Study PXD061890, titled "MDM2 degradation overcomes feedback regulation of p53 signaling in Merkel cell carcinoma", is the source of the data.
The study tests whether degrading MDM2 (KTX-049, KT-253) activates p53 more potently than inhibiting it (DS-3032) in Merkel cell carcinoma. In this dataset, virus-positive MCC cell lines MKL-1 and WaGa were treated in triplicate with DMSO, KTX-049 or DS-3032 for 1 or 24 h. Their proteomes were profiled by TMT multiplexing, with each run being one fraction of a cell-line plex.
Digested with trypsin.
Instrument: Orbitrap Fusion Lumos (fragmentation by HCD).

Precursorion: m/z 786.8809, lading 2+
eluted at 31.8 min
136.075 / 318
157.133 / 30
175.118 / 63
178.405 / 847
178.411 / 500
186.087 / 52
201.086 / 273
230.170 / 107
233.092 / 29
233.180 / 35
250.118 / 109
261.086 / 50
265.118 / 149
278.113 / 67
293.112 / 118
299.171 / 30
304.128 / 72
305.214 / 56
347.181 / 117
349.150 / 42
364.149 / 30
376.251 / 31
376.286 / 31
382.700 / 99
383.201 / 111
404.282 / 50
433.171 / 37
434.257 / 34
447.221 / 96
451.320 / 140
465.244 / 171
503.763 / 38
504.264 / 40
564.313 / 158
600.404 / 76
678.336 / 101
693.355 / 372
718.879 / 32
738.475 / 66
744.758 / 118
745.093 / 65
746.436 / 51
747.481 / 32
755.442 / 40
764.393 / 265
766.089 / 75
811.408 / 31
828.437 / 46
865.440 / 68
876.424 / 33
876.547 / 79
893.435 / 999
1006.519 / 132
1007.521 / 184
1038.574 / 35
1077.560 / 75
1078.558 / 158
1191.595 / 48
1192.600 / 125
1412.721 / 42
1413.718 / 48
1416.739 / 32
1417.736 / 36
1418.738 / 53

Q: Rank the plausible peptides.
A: (tmtpro)-C(cam)VEAEIANYEA (secure, 99%)

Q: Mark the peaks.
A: 136.075 immonium Y; 201.086 y2-H2O; 299.171 int(IAN); 305.214 intact tag; 349.150 int(ANY); 364.149 y3-H2O; 465.244 b1; 564.313 b2; 693.355 b3; 764.393 b4; 865.440 a5; 893.435 b5; 1006.519 b6; 1077.560 b7; 1191.595 b8

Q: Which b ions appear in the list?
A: b1, b2, b3, b4, b5, b6, b7 and b8.

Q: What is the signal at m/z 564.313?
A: The annotation at m/z 564.313 is b2, which stands for the first 2 residues (CV), charge 1+.

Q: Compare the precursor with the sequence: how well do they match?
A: Theoretical m/z = 786.8804, thus error = +0.7 ppm.

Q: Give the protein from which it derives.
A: Ubiquitin carboxyl-terminal hydrolase BAP1 (BAP1, Q92560), residues 638 to 648.